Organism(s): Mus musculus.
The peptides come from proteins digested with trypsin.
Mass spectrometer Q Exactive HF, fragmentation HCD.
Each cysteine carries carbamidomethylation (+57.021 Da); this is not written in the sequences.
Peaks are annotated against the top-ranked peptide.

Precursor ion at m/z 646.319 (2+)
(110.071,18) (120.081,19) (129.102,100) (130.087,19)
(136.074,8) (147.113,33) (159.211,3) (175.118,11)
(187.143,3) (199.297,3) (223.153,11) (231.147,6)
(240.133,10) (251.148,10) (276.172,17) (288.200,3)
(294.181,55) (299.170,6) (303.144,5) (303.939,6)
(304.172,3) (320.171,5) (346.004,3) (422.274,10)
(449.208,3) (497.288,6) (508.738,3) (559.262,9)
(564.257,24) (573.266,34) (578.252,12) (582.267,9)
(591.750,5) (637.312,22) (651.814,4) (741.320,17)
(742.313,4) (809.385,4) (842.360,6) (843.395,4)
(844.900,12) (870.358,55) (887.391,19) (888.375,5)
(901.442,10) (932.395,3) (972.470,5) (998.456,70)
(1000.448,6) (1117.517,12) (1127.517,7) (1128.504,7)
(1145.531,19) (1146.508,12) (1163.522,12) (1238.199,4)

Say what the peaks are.
147.113  y1 +K
294.181  y2 +F
422.274  y3 +K
972.470  y7
320.171  b2 +YR
449.208  b3 +E
578.252  b4 +E
741.320  b5 +Y
870.358  b6 +E
998.456  b7 +K
1145.531  b8 +F
573.266  b8++
129.102  y1-H2O
130.087  y1-NH3
276.172  y2-H2O
303.144  b2-NH3
1127.517  b8-H2O
1128.504  b8-NH3
564.257  b8-H2O++
637.312  prec-H2O++
120.081  Imm-F
136.074  Imm-Y

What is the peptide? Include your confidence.
YREEYEKFK
Posterior probability: 99%

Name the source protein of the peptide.
Nebulin (Neb, A0A571BF58), residues 5464 to 5472.

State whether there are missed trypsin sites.
The count is 2, after R2 and K7.